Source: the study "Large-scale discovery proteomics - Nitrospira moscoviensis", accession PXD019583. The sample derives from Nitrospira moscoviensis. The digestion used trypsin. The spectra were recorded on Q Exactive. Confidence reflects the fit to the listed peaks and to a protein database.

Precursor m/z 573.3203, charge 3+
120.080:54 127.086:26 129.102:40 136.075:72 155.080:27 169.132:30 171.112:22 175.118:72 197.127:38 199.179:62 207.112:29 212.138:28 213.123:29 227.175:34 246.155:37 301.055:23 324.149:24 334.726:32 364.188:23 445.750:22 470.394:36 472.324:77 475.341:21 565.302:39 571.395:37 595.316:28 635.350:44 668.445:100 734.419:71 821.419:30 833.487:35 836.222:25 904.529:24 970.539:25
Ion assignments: 668.445 -> y6 | 472.324 -> y4 | 175.118 -> y1 | 199.179 -> a2 | 571.395 -> y5 | 246.155 -> y2 | 227.175 -> b2 | 334.726 -> y6 2+
ID: LLAGPPEAGDEPVLIAR
Match confidence: high
Could also be: none found
Molecular formula: C77H128N20O24 | Precursor mass error: -1.1 ppm | Matched intensity: 34% | Bond coverage: 6 of 16 | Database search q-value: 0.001 | Taxon: Nitrospira moscoviensis | Precursor neutral mass: 1716.939 Da | Order taken from the database: A3-E11